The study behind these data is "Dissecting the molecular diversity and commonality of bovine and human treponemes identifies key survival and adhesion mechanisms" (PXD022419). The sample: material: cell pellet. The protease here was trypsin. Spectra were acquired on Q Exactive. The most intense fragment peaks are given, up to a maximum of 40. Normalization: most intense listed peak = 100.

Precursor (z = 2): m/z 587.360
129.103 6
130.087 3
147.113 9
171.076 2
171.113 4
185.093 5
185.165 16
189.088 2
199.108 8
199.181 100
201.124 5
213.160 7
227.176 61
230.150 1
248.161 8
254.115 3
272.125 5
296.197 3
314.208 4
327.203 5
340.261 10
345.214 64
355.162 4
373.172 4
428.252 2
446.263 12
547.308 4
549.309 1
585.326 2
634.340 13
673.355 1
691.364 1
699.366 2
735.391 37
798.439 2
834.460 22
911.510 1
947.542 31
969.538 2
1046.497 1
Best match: LILVTSTTPTK [high, 99%]
Chemical formula: C53H96N12O17
Monoisotopic mass: 1172.7016 Da
Intensity explained: 93%
Bonds covered: 9 of 10
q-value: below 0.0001
Protein: Formate--tetrahydrofolate ligase (fhs, A0AA87TF99)
Observed mass: 1172.705 Da
Order taken from the database: none
Peak identities: 129.103 [y1-H2O], 130.087 [y1-NH3], 147.113 [y1], 171.076 [TS-H2O internal], 171.113 [TP-CO internal], 185.165 [LV-CO internal], 189.088 [TS internal], 199.108 [TP internal], 199.181 [a2], 201.124 [VT internal], 213.160 [LV internal], 227.176 [b2], 230.150 [y2-H2O], 248.161 [y2], 296.197 [LVT-H2O internal], 314.208 [LVT internal], 327.203 [y3-H2O], 340.261 [b3], 345.214 [y3], 428.252 [y4-H2O], 446.263 [y4], 547.308 [y5], 634.340 [y6], 735.391 [y7], 834.460 [y8], 947.542 [y9]